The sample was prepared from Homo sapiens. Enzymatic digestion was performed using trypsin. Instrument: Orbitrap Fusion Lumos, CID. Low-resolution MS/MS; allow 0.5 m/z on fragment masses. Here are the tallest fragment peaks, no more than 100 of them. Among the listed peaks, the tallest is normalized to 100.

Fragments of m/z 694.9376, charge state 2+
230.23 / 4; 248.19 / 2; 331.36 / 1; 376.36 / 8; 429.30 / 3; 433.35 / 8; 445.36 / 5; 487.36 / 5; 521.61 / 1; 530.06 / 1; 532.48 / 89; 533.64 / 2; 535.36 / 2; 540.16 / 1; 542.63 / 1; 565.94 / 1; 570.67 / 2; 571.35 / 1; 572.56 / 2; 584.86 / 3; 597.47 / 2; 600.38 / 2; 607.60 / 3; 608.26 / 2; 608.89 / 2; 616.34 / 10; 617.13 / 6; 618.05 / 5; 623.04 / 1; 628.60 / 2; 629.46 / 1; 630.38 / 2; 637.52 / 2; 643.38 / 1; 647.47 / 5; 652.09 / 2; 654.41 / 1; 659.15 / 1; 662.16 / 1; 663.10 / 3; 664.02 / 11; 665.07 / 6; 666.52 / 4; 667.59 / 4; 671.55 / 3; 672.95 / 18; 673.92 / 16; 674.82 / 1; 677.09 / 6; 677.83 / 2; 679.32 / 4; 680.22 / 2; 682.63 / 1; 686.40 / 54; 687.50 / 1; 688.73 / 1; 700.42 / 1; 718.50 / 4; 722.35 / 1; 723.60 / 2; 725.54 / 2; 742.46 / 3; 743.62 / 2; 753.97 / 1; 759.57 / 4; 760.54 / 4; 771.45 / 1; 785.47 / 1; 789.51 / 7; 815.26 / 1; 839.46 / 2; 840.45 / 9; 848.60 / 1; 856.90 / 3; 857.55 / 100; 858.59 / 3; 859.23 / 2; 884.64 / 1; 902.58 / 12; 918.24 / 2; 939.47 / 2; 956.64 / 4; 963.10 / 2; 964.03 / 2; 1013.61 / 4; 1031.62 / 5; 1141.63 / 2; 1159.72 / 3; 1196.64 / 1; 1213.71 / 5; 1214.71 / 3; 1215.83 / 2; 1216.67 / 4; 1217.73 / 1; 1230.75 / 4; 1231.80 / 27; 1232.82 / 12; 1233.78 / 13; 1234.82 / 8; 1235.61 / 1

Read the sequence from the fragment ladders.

A precursor at m/z 694.9376 with charge 2+ means a neutral mass of 1387.861 Da.

y series (read from the C-terminus; start 19.018, water plus a proton):
y1 376.36: +357.34 = K(+229.16)
y2 433.35: +56.99 = G
y3 532.48: +99.13 = V
y4 647.47: +114.99 = D
y5 718.50: +71.03 = A
y6 789.51: +71.01 = A
y7 902.58: +113.07 = L/I
The gap from the last y ion to the whole peptide (MH+) is 486.29, which corresponds to tentatively A + W, or E + Q, or R + T, after taking off the terminal +229.16, order unknown

Start at 1.007 (a proton) and follow the b series from the N-terminus:
b2 487.36: +486.35 = tentatively A + W, or E + Q, or R + T, after taking off the terminal +229.16, order unknown
b4 671.55: +184.19 = tentatively A + L/I, or P + S, order unknown
b5 742.46: +70.91 = A
b6 857.55: +115.09 = D
b7 956.64: +99.09 = V
b8 1013.61: +56.97 = G
Beyond the last b ion, up to the whole peptide (MH+, less water): 357.25 = K(+229.16)

That gives <gap 486.35>LAADVGK[TMT6plex]; these steps do not settle the rest. L = Leu or Ile.

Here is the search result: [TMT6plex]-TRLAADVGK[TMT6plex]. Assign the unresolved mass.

- [TMT6plex]-TR: calculated 486.312, observed 486.35
Peptide mass: 1387.855 Da (calculated).

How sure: 99%
Peaks accounted for: 376.36 -> y1; 433.35 -> y2; 487.36 -> b2; 532.48 -> y3; 533.64 -> y3 13C; 647.47 -> y4; 671.55 -> b4; 686.40 -> precursor-H2O 2+; 718.50 -> y5; 725.54 -> b5-NH3; 742.46 -> b5; 789.51 -> y6; 839.46 -> b6-H2O; 840.45 -> b6-NH3; 857.55 -> b6; 858.59 -> b6 13C; 902.58 -> y7; 956.64 -> b7; 1013.61 -> b8